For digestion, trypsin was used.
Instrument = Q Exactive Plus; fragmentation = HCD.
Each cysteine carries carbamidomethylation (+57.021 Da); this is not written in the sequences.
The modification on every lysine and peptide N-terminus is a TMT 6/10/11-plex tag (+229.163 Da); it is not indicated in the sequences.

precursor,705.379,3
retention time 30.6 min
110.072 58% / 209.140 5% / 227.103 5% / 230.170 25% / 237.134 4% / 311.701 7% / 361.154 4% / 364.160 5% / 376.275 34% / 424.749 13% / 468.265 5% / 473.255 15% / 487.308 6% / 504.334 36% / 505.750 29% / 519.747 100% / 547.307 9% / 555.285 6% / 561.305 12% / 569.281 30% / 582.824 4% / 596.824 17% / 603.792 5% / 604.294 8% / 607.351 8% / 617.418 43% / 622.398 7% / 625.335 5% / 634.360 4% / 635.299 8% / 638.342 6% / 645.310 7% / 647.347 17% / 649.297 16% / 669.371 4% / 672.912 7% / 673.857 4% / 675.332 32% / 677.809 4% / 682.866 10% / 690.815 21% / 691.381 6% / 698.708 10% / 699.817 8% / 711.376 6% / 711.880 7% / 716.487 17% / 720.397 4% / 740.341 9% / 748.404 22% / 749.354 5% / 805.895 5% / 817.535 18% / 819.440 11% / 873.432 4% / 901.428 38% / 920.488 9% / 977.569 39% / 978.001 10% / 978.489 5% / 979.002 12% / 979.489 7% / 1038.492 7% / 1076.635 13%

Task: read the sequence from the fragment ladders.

Precursor: m/z 705.379; charge: 3+; neutral mass: 2113.115 Da.

Starting from water plus a proton (19.018), the y series reads from the C-terminus:
y1 376.275: +357.257 = K(+229.16)
y2 504.334: +128.059 = Q
y3 617.418: +113.084 = L/I
y4 716.487: +99.069 = V
y5 817.535: +101.048 = T
y6 977.569: +160.034 = C(+57.02)
y7 1076.635: +99.066 = V
Interval from the last y ion to the full peptide (MH+): 1037.49 = unidentified residues

From the N-terminus, the b series, with one proton (1.007) as its origin:
b2 473.255: +472.248 = a gap consistent with D + Q, or E + N, or G + W, after taking off the terminal +229.16
b3 604.294: +131.039 = M
b4 675.332: +71.038 = A
b6 901.428: +226.096 = a gap consistent with E + P
b7 1038.492: +137.064 = H

So far the sequence reads {472.248}MA{226.096}HVCTVLQK, with masses in place of the unread parts. Any L could be I.

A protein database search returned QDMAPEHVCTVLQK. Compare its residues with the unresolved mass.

Gap 472.248 -> (tmt)-QD (472.248)
Gap 226.096 -> PE (226.095)
Total: 2113.107 Da calculated, 2113.115 Da from the precursor.

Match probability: 99%
Peak annotations:
m/z 376.275: y1+
m/z 504.334: y2+
m/z 617.418: y3+
m/z 716.487: y4+
m/z 817.535: y5+
m/z 977.569: y6+
m/z 1076.635: y7+
m/z 607.351: y8++
m/z 720.397: y10++
m/z 473.255: b2+
m/z 604.294: b3+
m/z 675.332: b4+
m/z 901.428: b6+
m/z 1038.492: b7+
m/z 519.747: b7++
m/z 569.281: b8++
m/z 649.297: b9++
m/z 699.817: b10++
m/z 749.354: b11++
m/z 805.895: b12++
m/z 487.308: y2-NH3+
m/z 711.880: y10-NH3++
m/z 690.815: b10-H2O++
m/z 873.432: a6+
m/z 209.140: HV-CO internal
m/z 227.103: PE internal
m/z 237.134: HV internal
m/z 361.154: VCT internal
m/z 364.160: PEH internal
m/z 110.072: H immonium
m/z 230.170: whole tag